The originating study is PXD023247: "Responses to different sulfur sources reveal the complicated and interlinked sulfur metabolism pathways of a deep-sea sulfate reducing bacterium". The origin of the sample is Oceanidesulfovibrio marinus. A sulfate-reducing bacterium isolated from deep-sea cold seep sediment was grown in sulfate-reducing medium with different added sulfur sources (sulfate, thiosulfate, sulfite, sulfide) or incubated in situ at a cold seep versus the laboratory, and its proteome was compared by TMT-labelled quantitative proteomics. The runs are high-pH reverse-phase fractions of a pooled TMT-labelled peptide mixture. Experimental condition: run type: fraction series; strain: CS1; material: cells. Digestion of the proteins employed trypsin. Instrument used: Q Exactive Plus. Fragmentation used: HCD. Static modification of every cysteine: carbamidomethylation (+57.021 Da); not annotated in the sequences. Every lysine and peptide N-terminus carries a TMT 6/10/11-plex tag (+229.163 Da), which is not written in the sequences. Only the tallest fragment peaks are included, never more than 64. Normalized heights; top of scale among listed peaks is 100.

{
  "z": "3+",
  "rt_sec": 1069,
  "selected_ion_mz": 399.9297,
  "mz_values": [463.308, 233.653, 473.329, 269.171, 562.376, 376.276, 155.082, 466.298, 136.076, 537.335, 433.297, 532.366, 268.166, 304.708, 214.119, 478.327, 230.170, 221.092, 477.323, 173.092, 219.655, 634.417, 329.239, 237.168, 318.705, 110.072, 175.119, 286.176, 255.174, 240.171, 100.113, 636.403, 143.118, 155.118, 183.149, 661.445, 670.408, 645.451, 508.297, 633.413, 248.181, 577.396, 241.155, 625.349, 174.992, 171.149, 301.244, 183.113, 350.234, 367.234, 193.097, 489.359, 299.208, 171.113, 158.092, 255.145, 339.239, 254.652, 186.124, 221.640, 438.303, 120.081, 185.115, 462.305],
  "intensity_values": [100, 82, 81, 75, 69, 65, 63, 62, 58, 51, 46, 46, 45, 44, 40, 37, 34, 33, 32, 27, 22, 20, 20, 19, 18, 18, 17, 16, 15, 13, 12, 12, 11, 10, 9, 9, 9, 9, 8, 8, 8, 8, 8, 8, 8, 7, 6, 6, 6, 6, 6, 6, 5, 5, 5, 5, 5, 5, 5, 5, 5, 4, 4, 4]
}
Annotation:
y1 376.276
y2 463.308
y3 562.376
y4 661.445
b1 329.239
b2 466.298
b2++ 233.653
b3 537.335
b3++ 269.171
b4 636.403
b4++ 318.705
a1 301.244
a2 438.303
internal VVS-H2O 268.166
internal VVS 286.176
Imm-H 110.072
intact tag 230.170
Top hit: VHAVVSK
Estimated confidence: almost certain
Mods: only the fixed ones | Elemental formula: C49[13C]8H98N12[15N]2O13 | Calculated mass: 1196.7647 Da | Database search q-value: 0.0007 | From protein: Hydantoinase/oxoprolinase family protein (DQK91_07340, A0A6P1ZMB1) | Species: Oceanidesulfovibrio marinus | Order taken from the database: none